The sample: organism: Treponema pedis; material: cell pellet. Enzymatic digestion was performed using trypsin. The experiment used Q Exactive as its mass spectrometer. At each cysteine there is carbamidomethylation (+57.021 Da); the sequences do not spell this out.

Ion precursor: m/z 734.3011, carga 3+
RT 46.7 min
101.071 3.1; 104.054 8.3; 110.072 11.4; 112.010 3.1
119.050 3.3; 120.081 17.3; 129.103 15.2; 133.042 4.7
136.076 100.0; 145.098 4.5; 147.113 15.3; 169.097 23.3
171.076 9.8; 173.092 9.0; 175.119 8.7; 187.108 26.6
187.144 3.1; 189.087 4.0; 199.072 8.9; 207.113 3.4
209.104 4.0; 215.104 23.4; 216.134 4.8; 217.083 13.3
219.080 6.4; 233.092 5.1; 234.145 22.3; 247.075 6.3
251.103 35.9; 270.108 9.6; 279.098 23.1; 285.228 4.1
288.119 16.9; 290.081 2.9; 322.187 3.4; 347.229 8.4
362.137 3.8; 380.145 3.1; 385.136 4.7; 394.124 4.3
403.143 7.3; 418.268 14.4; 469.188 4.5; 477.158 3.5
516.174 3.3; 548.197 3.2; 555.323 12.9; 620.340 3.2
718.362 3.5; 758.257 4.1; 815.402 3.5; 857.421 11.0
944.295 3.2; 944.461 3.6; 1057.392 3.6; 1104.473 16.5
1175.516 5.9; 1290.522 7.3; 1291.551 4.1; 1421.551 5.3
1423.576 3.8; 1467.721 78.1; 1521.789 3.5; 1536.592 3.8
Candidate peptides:
  VDYDTADMDACEMEHAISK (99%)
Modified residues: only the fixed ones; Theoretical neutral mass: 2199.8759 Da; Precursor mass error: +2.5 ppm; Matched intensity: 68%; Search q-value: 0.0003; Protein: Transcriptional regulator MntR (TPE_0797, S5ZYU5); Location: 101-119; Neutral mass: 2199.881 Da
Peak identities: 104.05 [imm M], 110.07 [imm H], 129.10 [y1-H2O+], 133.04 [imm C(cam)], 136.08 [imm Y], 145.10 [int. TA-CO], 147.11 [y1+], 173.09 [int. TA], 187.11 [a2+], 189.09 [int. DT-CO], 199.07 [int. DT-H2O], 209.10 [int. HA], 215.10 [b2+], 216.13 [y2-H2O+], 217.08 [int. DT], 219.08 [int. DM-CO], 234.15 [y2+], 247.08 [int. DM], 251.10 [int. DY-CO], 270.11 [int. DTA-H2O], 279.10 [int. DY], 288.12 [int. DTA], 290.08 [int. CE], 322.19 [int. HAI], 347.23 [y3+], 362.14 [int. YDT-H2O], 380.15 [int. YDT], 394.12 [int. DYD], 403.14 [int. DTAD], 418.27 [y4+], 469.19 [int. MEHA], 555.32 [y5+], 815.40 [y7+], 944.46 [y8+], 1104.47 [y9+], 1175.52 [y10+], 1290.52 [y11+], 1536.59 [y13+]